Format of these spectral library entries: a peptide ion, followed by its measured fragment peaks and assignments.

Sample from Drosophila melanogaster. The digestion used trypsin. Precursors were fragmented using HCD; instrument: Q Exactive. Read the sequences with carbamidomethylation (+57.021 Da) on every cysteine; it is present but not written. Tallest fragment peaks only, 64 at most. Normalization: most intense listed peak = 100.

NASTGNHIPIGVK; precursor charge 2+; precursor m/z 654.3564
- 110.072:19 (immonium H)
- 113.071:10
- 115.051:4
- 120.081:6
- 129.102:41 (y1-H2O)
- 130.086:37 (y1-NH3)
- 136.076:11
- 141.066:28
- 147.113:47 (y1)
- 157.097:4 (int(GV))
- 158.092:60 (a2)
- 169.061:11 (b2-NH3)
- 171.076:5 (int(ST-H2O))
- 175.119:10
- 183.149:13 (int(IP-CO))
- 186.087:39 (b2)
- 189.087:4 (int(ST))
- 211.143:9 (int(IP))
- 223.155:5 (int(HI-CO))
- 228.097:4
- 238.082:6
- 246.180:9 (y2)
- 251.149:6 (int(HI))
- 252.108:4 (int(NH))
- 255.109:11 (b3-H2O)
- 256.093:4 (b3-NH3)
- 268.165:23 (int(PIG))
- 273.119:6 (b3)
- 291.119:4
- 303.202:36 (y3)
- 309.131:12 (int(GNH))
- 339.239:20
- 364.164:5
- 367.234:18 (int(PIGV))
- 382.182:5
- 410.177:8 (int(TGNH))
- 416.285:9 (y4)
- 422.211:7 (int(GNHI))
- 426.270:4
- 469.217:8
- 479.200:4
- 495.266:5
- 497.208:17
- 513.339:100 (y5)
- 518.302:4 (y10^2)
- 523.264:9
- 561.818:4 (y11^2)
- 568.244:4
- 574.273:4
- 582.300:8
- 592.284:6
- 593.269:6
- 610.291:17
- 626.422:13 (y6)
- 637.275:4
- 638.292:4
- 664.287:4
- 665.267:9 (b7-NH3)
- 682.289:21 (b7)
- 750.358:5
- 767.379:6 (a8)
- 778.356:6
- 795.369:12 (b8)
- 934.544:4 (y9)
Chance of being right: 99%